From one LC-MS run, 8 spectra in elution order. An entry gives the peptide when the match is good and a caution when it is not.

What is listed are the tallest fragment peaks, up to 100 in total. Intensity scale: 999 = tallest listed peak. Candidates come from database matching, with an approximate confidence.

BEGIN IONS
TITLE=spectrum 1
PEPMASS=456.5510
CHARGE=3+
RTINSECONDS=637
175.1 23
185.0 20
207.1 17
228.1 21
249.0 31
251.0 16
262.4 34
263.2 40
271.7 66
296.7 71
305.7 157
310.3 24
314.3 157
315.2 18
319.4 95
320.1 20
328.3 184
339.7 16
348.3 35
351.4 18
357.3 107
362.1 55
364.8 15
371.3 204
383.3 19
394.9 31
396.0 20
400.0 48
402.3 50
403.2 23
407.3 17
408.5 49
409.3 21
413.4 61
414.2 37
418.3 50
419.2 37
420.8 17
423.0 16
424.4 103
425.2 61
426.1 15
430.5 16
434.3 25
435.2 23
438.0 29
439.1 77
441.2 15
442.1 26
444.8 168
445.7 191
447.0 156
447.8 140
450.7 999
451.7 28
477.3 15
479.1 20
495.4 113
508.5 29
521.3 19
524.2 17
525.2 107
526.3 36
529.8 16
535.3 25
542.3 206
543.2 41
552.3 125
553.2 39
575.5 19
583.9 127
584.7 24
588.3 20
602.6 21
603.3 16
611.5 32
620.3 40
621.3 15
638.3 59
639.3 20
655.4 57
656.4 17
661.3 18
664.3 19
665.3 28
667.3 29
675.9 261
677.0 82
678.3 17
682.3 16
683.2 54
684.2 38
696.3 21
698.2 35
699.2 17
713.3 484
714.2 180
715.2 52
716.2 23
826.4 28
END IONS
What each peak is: 310.3 y(2) +YK, 713.3 y(5) +C[Carbamidomethyl]QN[Deamidated], 357.3 y(5)++, 826.4 y(6) +I, 655.4 b(5), 328.3 b(5)++, 525.2 b(4)-NH3, 319.4 b(5)-H2O++, 542.3 b(4) or y(8)++, 450.7 p-H2O+++, 526.3 b(4)-NH3 M+1, 656.4 b(5) M+1, 714.2 y(5) M+1
First choice: QRQEIC[Carbamidomethyl]QN[Deamidated]YK (confidence 55%); else QRQEIC[Carbamidomethyl]Q[Deamidated]NYK (confidence 40%)
These differ only in where the modification sits.
Precursor neutral mass: 1366.631 Da

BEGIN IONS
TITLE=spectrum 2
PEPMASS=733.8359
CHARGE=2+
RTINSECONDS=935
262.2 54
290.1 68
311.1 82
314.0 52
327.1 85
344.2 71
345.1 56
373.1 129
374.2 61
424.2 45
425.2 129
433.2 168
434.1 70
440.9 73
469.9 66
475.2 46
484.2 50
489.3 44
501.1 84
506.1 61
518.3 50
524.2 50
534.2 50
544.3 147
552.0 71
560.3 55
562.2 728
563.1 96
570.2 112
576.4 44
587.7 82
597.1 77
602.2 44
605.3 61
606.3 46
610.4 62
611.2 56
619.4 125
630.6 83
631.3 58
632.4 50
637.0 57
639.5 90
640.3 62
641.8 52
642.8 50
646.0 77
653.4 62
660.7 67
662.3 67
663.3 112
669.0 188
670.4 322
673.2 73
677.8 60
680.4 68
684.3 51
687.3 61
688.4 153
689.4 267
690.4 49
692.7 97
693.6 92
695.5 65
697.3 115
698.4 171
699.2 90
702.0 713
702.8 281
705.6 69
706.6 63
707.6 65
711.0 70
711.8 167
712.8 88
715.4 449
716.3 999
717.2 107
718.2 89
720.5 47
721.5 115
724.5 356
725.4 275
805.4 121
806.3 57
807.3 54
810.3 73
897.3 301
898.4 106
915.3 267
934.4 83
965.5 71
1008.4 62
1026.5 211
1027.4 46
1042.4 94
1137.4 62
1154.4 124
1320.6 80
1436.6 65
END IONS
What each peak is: 663.3 y(5), 810.3 y(6) +M[Oxidation], 897.3 y(7) +S, 1026.5 y(8) +E, 1154.4 y(9) +Q, 641.8 y(11)++ +GA, 570.2 b(6), 1320.6 b(12), 1008.4 y(8)-H2O, 1137.4 y(9)-NH3, 424.2 b(5)-NH3, 724.5 p-H2O++, 898.4 y(7) M+1, 1027.4 y(8) M+1
First choice: LAGAQESM[Oxidation]C[Carbamidomethyl]Q[Deamidated]QVK (confidence 75%); else LAGAQESM[Oxidation]C[Carbamidomethyl]QQ[Deamidated]VK (confidence 15%)
These differ only in where the modification sits.
Precursor neutral mass: 1465.657 Da

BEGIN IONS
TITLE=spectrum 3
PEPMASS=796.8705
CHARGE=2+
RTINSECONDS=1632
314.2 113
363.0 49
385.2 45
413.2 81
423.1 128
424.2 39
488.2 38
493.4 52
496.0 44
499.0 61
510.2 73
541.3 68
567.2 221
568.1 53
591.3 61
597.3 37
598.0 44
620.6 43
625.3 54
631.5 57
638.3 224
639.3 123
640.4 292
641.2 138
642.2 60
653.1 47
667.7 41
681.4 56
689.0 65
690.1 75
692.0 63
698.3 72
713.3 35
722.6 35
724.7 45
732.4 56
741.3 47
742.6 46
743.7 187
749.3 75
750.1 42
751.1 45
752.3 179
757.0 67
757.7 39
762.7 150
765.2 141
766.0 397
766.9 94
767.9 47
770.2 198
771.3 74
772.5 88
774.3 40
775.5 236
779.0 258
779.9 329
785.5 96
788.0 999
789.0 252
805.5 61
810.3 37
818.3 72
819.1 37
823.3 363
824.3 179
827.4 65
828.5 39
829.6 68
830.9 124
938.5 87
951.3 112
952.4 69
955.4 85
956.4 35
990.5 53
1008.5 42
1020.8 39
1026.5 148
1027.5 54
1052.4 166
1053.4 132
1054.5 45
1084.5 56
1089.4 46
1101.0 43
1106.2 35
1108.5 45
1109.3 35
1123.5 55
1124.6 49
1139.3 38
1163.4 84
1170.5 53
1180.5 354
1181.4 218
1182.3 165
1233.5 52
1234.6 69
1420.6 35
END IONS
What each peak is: 423.1 y(3) +C[Carbamidomethyl]SR[Deamidated], 510.2 y(4) +S, 567.2 y(5) +G, 638.3 y(6) +A, 823.3 y(8) +GQ, 951.3 y(9) +Q, 1052.4 y(10) +T, 1123.5 y(11) +A, 1180.5 y(12) +G, 640.4 y(13)++ +V, 314.2 b(3) +VDV, 413.2 b(4) +V, 541.3 b(6) +GA, 827.4 b(9) +TQG, 955.4 b(10) +Q, 1026.5 b(11) +A, 1170.5 b(13) +GS, 749.3 y(7)-NH3, 1163.4 y(12)-NH3, 752.3 b(8)-H2O, 810.3 b(9)-NH3, 938.5 b(10)-NH3, 1008.5 b(11)-H2O, 385.2 a(4), 788.0 p-H2O++, 424.2 y(3) M+1, 568.1 y(5) M+1, 639.3 y(6) M+1, 750.1 y(7)-NH3 M+1, 824.3 y(8) M+1, 828.5 b(9) M+1, 952.4 y(9) M+1, 956.4 b(10) M+1, 1027.5 b(11) M+1, 1053.4 y(10) M+1, 1124.6 y(11) M+1, 1181.4 y(12) M+1
First choice: VDVVGATQGQAGSC[Carbamidomethyl]SR[Deamidated] (confidence 40%); else something else (confidence 60%)
Precursor neutral mass: 1591.726 Da

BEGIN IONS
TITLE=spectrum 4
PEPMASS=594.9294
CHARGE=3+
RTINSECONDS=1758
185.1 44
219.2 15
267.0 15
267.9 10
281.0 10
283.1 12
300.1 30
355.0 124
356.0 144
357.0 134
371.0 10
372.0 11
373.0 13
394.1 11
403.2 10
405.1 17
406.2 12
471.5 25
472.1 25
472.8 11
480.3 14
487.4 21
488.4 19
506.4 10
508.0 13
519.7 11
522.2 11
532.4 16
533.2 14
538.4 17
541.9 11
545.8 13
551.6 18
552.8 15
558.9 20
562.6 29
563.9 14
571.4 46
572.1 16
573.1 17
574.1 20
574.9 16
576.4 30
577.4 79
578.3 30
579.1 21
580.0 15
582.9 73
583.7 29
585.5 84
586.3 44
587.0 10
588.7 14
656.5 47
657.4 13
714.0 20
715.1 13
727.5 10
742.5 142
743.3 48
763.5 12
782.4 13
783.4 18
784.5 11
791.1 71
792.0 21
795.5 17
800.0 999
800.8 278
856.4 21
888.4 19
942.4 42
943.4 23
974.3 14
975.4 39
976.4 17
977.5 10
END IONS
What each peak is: 355.0 y(8)+++, 582.9 y(9)++ +T, 656.5 y(10)++ +F, 714.0 y(11)++ +D, 742.5 y(12)++ +G, 800.0 y(13)++ +D, 856.4 y(14)++ +L, 571.4 y(14)+++, 185.1 b(2) +AL, 300.1 b(3) +D, 472.1 b(5) +GD
First choice: ALDGDFTEEN[Deamidated]RAQC[Carbamidomethyl]R (confidence 55%); else ALDGDFTEENRAQ[Deamidated]C[Carbamidomethyl]R (confidence 45%)
These differ only in where the modification sits.
Precursor neutral mass: 1781.766 Da

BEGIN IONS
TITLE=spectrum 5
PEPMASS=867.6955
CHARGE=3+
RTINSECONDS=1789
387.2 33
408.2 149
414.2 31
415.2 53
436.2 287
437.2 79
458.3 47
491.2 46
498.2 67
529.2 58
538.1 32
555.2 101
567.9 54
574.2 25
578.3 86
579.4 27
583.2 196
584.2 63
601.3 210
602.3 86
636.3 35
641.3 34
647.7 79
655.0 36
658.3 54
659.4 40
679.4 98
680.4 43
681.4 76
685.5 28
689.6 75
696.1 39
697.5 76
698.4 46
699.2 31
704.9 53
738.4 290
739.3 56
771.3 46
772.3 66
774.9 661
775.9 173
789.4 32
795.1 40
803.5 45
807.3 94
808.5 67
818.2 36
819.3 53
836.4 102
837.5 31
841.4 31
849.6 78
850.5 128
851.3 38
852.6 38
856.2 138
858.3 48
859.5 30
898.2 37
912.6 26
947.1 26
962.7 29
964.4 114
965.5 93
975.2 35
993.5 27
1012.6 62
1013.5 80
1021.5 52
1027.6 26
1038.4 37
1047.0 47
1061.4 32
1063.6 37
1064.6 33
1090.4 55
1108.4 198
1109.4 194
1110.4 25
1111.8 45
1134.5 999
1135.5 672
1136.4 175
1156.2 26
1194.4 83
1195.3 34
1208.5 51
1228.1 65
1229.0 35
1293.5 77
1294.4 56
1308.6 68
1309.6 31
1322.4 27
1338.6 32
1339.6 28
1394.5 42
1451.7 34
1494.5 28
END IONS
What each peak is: 491.2 y(4), 578.3 y(5) +S, 679.4 y(6) +T, 807.3 y(7) +Q, 993.5 y(9) +DA, 1108.4 y(10) +D, 555.2 y(10)++, 1308.6 y(12) +TV, 458.3 b(5), 529.2 b(6) +A, 658.3 b(7) +E, 818.2 b(8) +C[Carbamidomethyl], 1194.4 b(11) +SC[Carbamidomethyl]Q[Deamidated], 1293.5 b(12) +V, 1394.5 b(13) +T, 789.4 y(7)-H2O, 1090.4 y(10)-H2O, 738.4 b(14)-H2O++, 579.4 y(5) M+1, 680.4 y(6) M+1, 1195.3 b(11) M+1, 1294.4 b(12) M+1, 1309.6 y(12) M+1
First choice: NSAGQAEC[Carbamidomethyl]SC[Carbamidomethyl]Q[Deamidated]VTVDDAQTSENTK (confidence 80%); else something else (confidence 20%)
Precursor neutral mass: 2600.065 Da

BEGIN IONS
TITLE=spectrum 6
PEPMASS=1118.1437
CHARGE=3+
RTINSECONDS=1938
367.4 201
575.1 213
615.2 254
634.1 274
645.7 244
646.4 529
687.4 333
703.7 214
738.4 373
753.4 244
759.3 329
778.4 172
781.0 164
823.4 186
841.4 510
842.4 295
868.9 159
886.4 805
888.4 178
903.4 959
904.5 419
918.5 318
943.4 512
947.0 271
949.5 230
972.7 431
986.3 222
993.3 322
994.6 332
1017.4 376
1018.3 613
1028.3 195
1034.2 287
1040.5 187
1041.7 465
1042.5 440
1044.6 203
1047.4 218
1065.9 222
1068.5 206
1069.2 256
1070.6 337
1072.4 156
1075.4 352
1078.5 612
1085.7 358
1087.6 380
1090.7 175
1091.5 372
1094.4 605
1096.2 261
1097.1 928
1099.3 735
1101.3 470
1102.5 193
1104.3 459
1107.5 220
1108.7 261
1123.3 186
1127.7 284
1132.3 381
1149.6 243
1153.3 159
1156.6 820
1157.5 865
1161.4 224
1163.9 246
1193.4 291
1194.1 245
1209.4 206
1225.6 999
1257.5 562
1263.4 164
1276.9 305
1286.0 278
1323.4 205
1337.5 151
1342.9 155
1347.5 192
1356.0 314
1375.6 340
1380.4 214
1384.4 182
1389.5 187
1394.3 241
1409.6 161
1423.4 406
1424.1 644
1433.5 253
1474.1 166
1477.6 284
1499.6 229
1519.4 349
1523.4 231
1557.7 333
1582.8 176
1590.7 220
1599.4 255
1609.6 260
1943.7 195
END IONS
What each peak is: 575.1 y(5), 646.4 y(6) +A, 903.4 y(9) +GAE, 1018.3 y(10) +N[Deamidated], 886.4 y(16)++, 1072.4 y(19)++ +ENE, 1156.6 y(21)++ +PA, 1423.4 y(26)++, 1474.1 y(27)++ +T, 1590.7 y(29)++ +M[Oxidation]S, 841.4 b(8), 1225.6 b(22)++, 1389.5 b(26)++, 1433.5 b(27)++ +S, 823.4 b(8)-H2O, 842.4 b(8) M+1, 904.5 y(9) M+1
First choice: TAM[Oxidation]STPHVAEPAENEHDEQDEN[Deamidated]GAEASAELR (confidence 70%); else TAM[Oxidation]STPHVAEPAENEHDEQ[Deamidated]DENGAEASAELR (confidence 15%); else something else (confidence 15%)
These differ only in where the modification sits.
Precursor neutral mass: 3351.409 Da

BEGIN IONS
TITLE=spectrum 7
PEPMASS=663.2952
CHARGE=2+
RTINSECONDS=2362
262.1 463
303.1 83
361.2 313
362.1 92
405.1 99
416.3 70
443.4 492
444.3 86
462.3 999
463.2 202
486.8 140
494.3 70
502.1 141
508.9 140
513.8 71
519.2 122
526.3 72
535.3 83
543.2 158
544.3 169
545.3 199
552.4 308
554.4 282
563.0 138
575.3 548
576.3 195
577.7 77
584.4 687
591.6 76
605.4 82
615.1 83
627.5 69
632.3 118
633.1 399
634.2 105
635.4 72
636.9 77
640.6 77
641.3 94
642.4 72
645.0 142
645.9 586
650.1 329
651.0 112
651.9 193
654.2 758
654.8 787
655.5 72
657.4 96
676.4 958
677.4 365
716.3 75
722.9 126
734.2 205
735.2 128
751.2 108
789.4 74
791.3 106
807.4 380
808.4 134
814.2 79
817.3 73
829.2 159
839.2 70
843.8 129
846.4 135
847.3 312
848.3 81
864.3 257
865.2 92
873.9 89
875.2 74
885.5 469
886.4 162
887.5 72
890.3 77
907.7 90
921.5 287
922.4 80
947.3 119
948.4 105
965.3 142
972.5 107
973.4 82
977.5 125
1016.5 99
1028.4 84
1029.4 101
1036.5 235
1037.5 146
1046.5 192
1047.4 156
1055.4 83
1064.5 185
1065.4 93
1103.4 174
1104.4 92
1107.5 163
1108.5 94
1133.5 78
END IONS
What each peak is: nothing assigned
First choice: no peptide assigned
Precursor neutral mass: 1324.576 Da

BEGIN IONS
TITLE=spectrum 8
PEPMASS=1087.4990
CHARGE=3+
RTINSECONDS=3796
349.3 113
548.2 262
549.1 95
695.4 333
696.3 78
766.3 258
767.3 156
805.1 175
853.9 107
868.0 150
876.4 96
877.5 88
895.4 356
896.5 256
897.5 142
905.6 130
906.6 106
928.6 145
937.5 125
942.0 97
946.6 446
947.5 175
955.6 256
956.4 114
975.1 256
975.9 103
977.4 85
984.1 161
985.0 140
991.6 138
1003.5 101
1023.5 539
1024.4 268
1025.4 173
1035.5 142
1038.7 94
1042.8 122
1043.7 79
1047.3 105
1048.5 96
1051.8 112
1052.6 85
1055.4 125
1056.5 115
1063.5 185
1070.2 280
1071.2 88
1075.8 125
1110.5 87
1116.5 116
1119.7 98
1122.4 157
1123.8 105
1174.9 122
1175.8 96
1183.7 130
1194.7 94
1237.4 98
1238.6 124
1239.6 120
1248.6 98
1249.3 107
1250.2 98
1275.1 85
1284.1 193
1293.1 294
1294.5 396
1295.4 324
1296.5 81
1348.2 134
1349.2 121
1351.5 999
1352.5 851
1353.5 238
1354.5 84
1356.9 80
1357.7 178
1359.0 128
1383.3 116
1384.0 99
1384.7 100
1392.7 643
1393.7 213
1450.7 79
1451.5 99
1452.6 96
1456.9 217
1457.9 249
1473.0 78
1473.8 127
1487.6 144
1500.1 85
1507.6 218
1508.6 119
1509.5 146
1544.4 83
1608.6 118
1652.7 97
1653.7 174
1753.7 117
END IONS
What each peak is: 349.3 y(3) +SSR, 548.2 y(5) +AQ, 695.4 y(6) +F, 766.3 y(7) +A, 895.4 y(8) +E, 1023.5 y(9) +Q, 1122.4 y(10) +V, 1237.4 y(11) +D, 1294.5 y(12) +G, 1351.5 y(13) +G, 1450.7 y(14) +V, 1507.6 y(15) +G, 805.1 y(16)++ +T, 1075.8 y(21)++, 1194.7 y(23)++ +HT, 1473.0 y(28)++, 1652.7 b(16), 1753.7 b(17) +T, 955.6 b(19)++ +GV, 984.1 b(20)++ +G, 1070.2 b(22)++ +GD, 1119.7 b(23)++ +V, 1183.7 b(24)++ +Q, 1456.9 b(29)++, 1500.1 b(30)++ +S, 946.6 b(19)-H2O++, 1003.5 b(21)-H2O++, 1348.2 b(27)-H2O++, 1392.7 b(28)++ or y(27)++, 549.1 y(5) M+1, 696.3 y(6) M+1, 767.3 y(7) M+1, 896.5 y(8) M+1, 1024.4 y(9) M+1, 1295.4 y(12) M+1, 1352.5 y(13) M+1, 1508.6 y(15) M+1
First choice: SASAC[Carbamidomethyl]PTPTHTPQ[Deamidated]DSLTGVGGDVQEAFAQSSR (confidence 90%)
Intensity explained: 53%
Precursor neutral mass: 3259.475 Da

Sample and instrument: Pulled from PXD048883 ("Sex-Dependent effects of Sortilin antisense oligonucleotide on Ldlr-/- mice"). Sampled organism(s): Mus musculus. The study tests whether silencing sortilin with an antisense oligonucleotide reduces atherosclerosis and vascular calcification, and whether the effect depends on sex. Male and female Ldlr-deficient mice on a high-fat diet received a control antisense oligonucleotide or the sortilin one for 15 weeks (n=5 per group). Aortic arches were analysed by label-free proteomics. Protease: trypsin. Peptides were fragmented with CID and the spectra were recorded on Orbitrap Fusion Lumos. Fragment m/z values are accurate only to about 0.5.